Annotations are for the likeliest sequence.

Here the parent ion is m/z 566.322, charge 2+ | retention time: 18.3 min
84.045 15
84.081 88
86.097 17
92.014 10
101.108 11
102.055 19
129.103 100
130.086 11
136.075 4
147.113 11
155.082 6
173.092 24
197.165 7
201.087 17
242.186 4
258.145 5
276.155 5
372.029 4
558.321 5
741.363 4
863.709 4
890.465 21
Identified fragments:
  129.103 y1-18
  84.081 imm K-17
  890.465 y8
  102.055 imm E
  86.097 imm L/I
  84.045 imm E-18
  101.108 a1
  147.113 y1
  130.086 y1-17
  258.145 y2-18
  276.155 y2
  242.186 b2
Possible sequences: {"KLSSQQLAEK": "strong"}
Mods: none | Elemental formula: C48H86N14O17 | Theoretical neutral mass: 1130.6295 Da | Share of listed intensity explained: 79% | Bond coverage: 3 of 9 | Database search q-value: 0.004 | Organism: Phaeocystis antarctica | Residues whose order the peaks leave open: K1-L2, S3-A8

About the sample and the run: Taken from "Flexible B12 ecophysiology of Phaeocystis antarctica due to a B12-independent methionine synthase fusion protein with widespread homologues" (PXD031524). The sample was taken from Phaeocystis antarctica. The protease used was trypsin. Instrument for these spectra: Q Exactive.